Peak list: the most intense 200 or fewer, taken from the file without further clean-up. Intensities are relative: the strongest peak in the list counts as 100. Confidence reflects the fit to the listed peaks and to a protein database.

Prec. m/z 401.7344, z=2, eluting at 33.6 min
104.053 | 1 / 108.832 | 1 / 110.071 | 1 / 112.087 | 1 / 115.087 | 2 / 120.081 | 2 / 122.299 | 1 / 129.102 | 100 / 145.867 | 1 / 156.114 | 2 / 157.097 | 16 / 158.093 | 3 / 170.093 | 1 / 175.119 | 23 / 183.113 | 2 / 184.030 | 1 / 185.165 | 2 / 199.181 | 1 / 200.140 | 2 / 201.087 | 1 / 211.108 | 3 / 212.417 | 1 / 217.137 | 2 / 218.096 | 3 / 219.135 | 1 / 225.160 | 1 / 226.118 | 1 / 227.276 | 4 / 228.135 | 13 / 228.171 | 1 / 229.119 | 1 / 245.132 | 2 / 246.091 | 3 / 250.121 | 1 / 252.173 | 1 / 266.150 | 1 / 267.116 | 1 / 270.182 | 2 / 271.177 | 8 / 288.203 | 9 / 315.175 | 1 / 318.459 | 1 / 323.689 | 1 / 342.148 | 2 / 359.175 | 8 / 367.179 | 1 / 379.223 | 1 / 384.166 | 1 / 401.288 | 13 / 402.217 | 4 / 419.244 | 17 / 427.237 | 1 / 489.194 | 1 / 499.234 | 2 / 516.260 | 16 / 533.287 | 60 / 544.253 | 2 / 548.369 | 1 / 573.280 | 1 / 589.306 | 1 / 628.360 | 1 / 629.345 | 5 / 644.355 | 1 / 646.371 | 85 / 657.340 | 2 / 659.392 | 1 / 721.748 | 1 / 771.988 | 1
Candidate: GVLNMLR
Certainty: 0.99
Calculated monoisotopic mass: 801.4531 Da
Error: +1.4 ppm
Cleavages seen: 5 of 6
Specificity: one end was not made by the enzyme
Residues the ladder does not order: G1-V2
Ions assigned: 104.053 (Imm-M), 112.087 (Imm-R-NH3), 129.102 (a2), 157.097 (b2), 158.093 (y1-NH3), 175.119 (y1), 200.140 (int(LN-CO)), 217.137 (int(ML-CO)), 218.096 (int(NM-CO)), 228.135 (int(LN)), 245.132 (int(ML)), 246.091 (int(NM)), 252.173 (b3-H2O), 270.182 (b3), 271.177 (y2-NH3), 288.203 (y2), 315.175 (y5-NH3 2+), 323.689 (y5 2+), 359.175 (int(LNM)), 419.244 (y3), 516.260 (y4-NH3), 533.287 (y4), 629.345 (y5-NH3), 646.371 (y5)

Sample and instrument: Digestion was done with trypsin. Fragmented using HCD.